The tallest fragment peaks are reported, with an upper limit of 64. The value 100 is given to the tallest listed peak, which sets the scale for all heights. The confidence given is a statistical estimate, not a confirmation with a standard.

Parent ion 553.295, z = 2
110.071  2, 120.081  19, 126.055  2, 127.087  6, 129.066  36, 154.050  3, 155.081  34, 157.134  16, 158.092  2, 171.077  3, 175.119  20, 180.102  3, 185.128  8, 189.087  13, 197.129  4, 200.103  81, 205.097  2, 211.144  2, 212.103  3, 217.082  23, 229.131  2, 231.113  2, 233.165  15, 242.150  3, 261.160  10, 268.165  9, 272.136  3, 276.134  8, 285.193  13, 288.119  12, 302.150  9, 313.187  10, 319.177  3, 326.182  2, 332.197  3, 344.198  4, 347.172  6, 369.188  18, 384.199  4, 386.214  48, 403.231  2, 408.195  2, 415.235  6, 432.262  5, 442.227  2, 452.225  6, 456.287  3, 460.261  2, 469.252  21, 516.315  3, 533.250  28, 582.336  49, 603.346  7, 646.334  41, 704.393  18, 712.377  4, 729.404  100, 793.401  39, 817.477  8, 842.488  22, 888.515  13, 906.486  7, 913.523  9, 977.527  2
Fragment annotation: 175.12 = y1 +R, 386.21 = y3 +PN, 533.25 = y4 +M[Oxidation], 646.33 = y5 +L, 793.40 = y6 +F, 906.49 = y7 +L, 977.53 = y8 +A, 129.07 = b2 +GA, 200.10 = b3 +A, 313.19 = b4 +L, 460.26 = b5 +F, 158.09 = y1-NH3, 272.14 = y2-NH3, 369.19 = y3-NH3, 469.25 = y4-CH4SO, 582.34 = y5-CH4SO, 729.40 = y6-CH4SO, 842.49 = y7-CH4SO, 913.52 = y8-CH4SO, 285.19 = a4, 432.26 = a5, 157.13 = int(AL-CO), 185.13 = int(AL), 212.10 = int(PN), 233.17 = int(LF-CO), 261.16 = int(LF), 332.20 = int(ALF), 403.23 = int(AALF), 408.20 = int(FLM[Oxidation]), 120.08 = Imm-F
Best hit: GAALFLM[Oxidation]PNR 99%
Mods: oxidation on M7
Calculated monoisotopic mass: 1104.5750 Da
Share of listed intensity explained: 73%
Bond coverage: 7 of 9
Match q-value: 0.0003
Source protein: Eukaryotic peptide chain release factor GTP-binding subunit ERF3A isoform X1 (LOC118264000, A0A2H1VE87)
Protein positions: 472-481
Protein's organism: Spodoptera frugiperda

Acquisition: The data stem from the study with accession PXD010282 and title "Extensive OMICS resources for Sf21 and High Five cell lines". Species in the dataset: Spodoptera frugiperda and Trichoplusia ni. The sample: strain: Sf21; material: cells; extract: tryptic peptides, high pH reversed-phase prefractionated; method: MaxQuant Andromeda peak list, HCD FTMS. Digested with trypsin. Peaks come from MaxQuant's processed lists, in which most multiply charged fragments are given as 1+.